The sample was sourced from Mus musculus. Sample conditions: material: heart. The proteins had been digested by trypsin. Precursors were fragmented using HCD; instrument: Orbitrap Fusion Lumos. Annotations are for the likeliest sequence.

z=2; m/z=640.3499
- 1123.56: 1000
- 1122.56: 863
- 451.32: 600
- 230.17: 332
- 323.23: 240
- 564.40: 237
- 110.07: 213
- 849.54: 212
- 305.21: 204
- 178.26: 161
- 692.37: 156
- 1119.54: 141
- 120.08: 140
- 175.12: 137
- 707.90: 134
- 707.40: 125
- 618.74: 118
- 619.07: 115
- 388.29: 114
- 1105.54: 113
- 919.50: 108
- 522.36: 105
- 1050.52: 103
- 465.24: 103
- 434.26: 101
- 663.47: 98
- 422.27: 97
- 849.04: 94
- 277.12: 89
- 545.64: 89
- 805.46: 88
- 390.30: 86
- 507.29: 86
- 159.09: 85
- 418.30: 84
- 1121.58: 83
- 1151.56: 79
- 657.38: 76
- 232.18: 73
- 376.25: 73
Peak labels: 175.12 (y1), 465.24 (b1), 692.37 (b3), 805.46 (b4), 919.50 (b5), 159.09 (W immonium), 305.21 (whole tag)
Putative peptide: [+304.2071]-C[+57.0215]ININWR, probability 90%
PTMs: a TMTpro tag on the N-terminus and carbamidomethylation on C1 | Error: +1.9 ppm | Intensity explained: 12% | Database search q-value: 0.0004 | Source protein: Prolow-density lipoprotein receptor-related protein 1 (Lrp1, Q91ZX7) | Location: 990-996 | Species: Mus musculus | Order not shown by the fragments: I2-N3